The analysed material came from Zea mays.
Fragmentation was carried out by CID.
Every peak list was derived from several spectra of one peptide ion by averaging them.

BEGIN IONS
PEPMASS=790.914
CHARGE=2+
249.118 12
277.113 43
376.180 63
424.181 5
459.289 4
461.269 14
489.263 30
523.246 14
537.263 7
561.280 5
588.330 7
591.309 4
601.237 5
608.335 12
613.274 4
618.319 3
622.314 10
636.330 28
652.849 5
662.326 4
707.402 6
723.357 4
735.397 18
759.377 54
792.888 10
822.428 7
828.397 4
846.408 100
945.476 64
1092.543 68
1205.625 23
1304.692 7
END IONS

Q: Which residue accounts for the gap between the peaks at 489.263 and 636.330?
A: The gap amounts to 147.067; the matching residue is phenylalanine (F) at residue mass 147.068.

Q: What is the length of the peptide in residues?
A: 14 residues.

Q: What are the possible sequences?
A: FEVIFVSPTGEEVK (firm)

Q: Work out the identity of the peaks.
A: 249.118: a2; 277.113: b2; 376.180: b3; 459.289: int(VIFV); 461.269: a4; 489.263: b4; 561.280: y5; 608.335: a5; 613.274: int(PTGEEV); 618.319: b5-H2O; 636.330: b5; 652.849: y12^2; 662.326: y6; 707.402: a6; 735.397: b6; 759.377: y7; 822.428: b7; 828.397: y8-H2O; 846.408: y8; 945.476: y9; 1092.543: y10; 1205.625: y11; 1304.692: y12